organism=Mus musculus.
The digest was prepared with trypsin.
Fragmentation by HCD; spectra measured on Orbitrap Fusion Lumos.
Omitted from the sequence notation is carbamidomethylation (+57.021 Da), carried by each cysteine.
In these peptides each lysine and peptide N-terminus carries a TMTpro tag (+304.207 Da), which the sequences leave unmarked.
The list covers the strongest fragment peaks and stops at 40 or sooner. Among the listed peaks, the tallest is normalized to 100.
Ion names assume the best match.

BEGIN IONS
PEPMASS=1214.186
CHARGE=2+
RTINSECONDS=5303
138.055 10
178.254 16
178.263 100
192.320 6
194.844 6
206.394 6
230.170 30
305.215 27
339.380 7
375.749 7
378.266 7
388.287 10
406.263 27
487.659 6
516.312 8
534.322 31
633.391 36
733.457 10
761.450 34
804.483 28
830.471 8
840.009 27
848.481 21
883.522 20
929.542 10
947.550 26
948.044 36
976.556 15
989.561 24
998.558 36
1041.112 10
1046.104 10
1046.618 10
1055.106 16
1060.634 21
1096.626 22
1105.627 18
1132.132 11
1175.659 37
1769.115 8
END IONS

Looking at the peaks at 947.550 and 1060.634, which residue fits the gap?
A residue mass of 113.084, that of leucine or isoleucine (L/I), matches the observed gap of 113.084.

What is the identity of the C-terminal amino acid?
It is glutamine (Q).

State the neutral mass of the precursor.
2426.357 Da, i.e. (m/z − 1.00728) × 2.

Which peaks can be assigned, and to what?
mz,ion
305.215,cleaved tag
378.266,a1
406.263,b1
516.312,b2-H2O
534.322,b2
633.391,b3
733.457,a4
761.450,b4
804.483,b9^2
830.471,b5-H2O
840.009,b10^2
848.481,b5
883.522,b11^2
929.542,b6-H2O
947.550,b6
948.044,b12^2
989.561,b13-H2O^2
998.558,b13^2
1046.104,b14-H2O^2
1055.106,b14^2
1060.634,b7
1096.626,b15-H2O^2
1105.627,b15^2
1175.659,b8

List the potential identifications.
TQVQSVIDKASETLTAQ (prob. 0.99)

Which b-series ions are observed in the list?
b1, b2, b3, b4, b5, b6, b7, b8, b9, b10, b11, b12, b13, b14 and b15.

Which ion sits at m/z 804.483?
At m/z 804.483 the ion is b9^2, which denotes the first 9 residues (TQVQSVIDK), charge 2+.

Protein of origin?
Apolipoprotein A-I (Apoa1, Q00623), residues 248 to 264.